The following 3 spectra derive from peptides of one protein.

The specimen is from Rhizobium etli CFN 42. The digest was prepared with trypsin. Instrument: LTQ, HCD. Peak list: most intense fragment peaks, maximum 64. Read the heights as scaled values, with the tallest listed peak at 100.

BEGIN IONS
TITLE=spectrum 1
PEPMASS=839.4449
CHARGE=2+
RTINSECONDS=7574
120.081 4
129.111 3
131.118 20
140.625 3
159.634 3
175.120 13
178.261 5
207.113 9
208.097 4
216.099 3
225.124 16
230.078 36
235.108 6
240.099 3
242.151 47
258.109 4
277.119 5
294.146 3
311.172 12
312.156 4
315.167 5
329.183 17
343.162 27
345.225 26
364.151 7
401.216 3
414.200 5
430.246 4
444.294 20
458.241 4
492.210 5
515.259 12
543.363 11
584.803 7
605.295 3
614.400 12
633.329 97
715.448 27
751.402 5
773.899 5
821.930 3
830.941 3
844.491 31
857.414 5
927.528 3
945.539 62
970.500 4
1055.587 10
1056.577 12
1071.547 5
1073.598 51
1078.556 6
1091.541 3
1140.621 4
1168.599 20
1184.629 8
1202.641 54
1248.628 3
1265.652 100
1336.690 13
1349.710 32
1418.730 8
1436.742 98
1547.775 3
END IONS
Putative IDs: {"LQSFEQTETAVVGLR": "99%"}
Peak annotations: 1436.742 [y(13)], 945.539 [y(9)], 1202.641 [y(11)], 1073.598 [y(10)], 242.151 [b(2)], 1349.710 [y(12)], 844.491 [y(8)], 715.448 [y(7)], 345.225 [y(3)], 444.294 [y(4)], 329.183 [b(3)], 225.124 [b(2)-NH3], 175.120 [y(1)], 614.400 [y(6)], 311.172 [b(3)-H2O], 1056.577 [y(10)-NH3], 543.363 [y(5)], 1055.587 [y(10)-H2O], 207.113 [SF-CO internal], 1184.629 [y(11)-H2O], 1418.730 [y(13)-H2O], 364.151 [SFE internal], 235.108 [SF internal], 492.210 [QSFE internal], 773.899 [y(14)-H2O++], 277.119 [FE internal], 458.241 [b(4)-H2O], 120.081 [F immonium], 258.109 [EQ internal], 312.156 [b(3)-NH3], 605.295 [b(5)], 216.099 [QS internal], 1547.775 [y(14)-NH3], 927.528 [y(9)-H2O], 240.099 [EQ-H2O internal]
Apparently also in the isolation window: DNIAPPTLNLDNPER (2+, m/z 839.92): 230.078 [b(2)], 343.162 [b(3)], 401.216 [y(3)], 414.200 [b(4)], 515.259 [y(4)], 857.414 [y(7)], 970.500 [y(8)], 1071.547 [y(9)], 1168.599 [y(10)], 1265.652 [y(11)], 1336.690 [y(12)]

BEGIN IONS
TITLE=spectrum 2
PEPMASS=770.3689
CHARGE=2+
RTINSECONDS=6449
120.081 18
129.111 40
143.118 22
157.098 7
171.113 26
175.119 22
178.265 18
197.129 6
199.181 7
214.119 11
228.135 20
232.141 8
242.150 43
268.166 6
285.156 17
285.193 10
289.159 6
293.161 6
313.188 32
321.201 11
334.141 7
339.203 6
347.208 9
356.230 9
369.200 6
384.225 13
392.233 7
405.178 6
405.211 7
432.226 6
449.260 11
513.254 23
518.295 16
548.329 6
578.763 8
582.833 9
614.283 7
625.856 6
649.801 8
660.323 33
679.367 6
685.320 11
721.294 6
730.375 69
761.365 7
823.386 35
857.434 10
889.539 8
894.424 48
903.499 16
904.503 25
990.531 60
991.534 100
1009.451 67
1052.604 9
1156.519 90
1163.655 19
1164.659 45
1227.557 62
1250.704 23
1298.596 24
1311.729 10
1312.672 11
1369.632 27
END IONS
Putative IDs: {"AVAAAFDAYFGSHGR": "99%"}
Peak annotations: 1156.519 [y(10)], 1009.451 [y(9)], 1227.557 [y(11)], 894.424 [y(8)], 242.150 [b(3)], 823.386 [y(7)], 660.323 [y(6)], 313.188 [b(4)], 1369.632 [y(13)], 171.113 [b(2)], 1298.596 [y(12)], 513.254 [y(5)], 143.118 [a(2)], 175.119 [y(1)], 120.081 [F immonium], 384.225 [b(5)], 685.320 [y(13)++], 214.119 [AAA internal], 285.193 [a(4)], 356.230 [a(5)], 578.763 [y(10)++], 649.801 [y(12)++], 232.141 [y(2)], 614.283 [y(11)++], 334.141 [AFD internal], 761.365 [p-H2O++], 369.200 [y(3)], 405.178 [AAFD internal]

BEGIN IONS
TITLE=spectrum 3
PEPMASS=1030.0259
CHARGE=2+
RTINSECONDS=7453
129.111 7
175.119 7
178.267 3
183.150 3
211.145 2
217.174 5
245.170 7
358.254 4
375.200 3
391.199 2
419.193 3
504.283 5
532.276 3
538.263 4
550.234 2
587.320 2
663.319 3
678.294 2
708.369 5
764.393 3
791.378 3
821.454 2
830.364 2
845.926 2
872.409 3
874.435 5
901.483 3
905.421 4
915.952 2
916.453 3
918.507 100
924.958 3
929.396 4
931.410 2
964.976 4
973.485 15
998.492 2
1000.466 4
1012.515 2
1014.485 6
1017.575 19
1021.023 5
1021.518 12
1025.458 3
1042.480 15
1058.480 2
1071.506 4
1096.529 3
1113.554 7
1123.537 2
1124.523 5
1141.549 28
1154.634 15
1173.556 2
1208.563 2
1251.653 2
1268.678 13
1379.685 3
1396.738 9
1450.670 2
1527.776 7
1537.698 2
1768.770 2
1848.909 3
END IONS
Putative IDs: {"LPTGYMQNHVPLGLYAER": "99%"}
Peak annotations: 918.507 [y(8)], 1141.549 [b(10)], 1017.575 [y(9)], 1042.480 [b(9)], 1154.634 [y(10)], 973.485 [y(17)++], 1268.678 [y(11)], 1021.518 [p-NH3++], 1396.738 [y(12)], 175.119 [y(1)], 1113.554 [a(10)], 1527.776 [y(13)], 1014.485 [a(9)], 708.369 [y(6)], 1021.023 [p-H2O++], 874.435 [y(15)++], 1124.523 [b(10)-NH3], 504.283 [a(5)], 538.263 [y(4)], 964.976 [y(17)-NH3++], 905.421 [b(8)], 764.393 [y(13)++], 924.958 [y(16)++], 1848.909 [y(16)], 419.193 [PTGY internal], 791.378 [b(7)], 532.276 [b(5)], 375.200 [y(3)], 916.453 [y(16)-NH3++], 901.483 [y(8)-NH3], 183.150 [a(2)], 663.319 [b(6)], 1025.458 [b(9)-NH3], 821.454 [y(7)], 211.145 [b(2)], 678.294 [PTGYMQ internal], 550.234 [PTGYM internal], 915.952 [y(16)-H2O++], 1123.537 [b(10)-H2O], 1251.653 [y(11)-NH3], 845.926 [y(14)++]

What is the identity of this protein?
Coproporphyrinogen-III oxidase (hemNf, Q2JYC8).

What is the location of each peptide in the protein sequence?
LQSFEQTETAVVGLR (181-195), LPTGYMQNHVPLGLYAER (328-345), AVAAAFDAYFGSHGR (430-444).

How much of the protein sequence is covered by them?
They cover 11% of the protein, 48 of its 450 residues.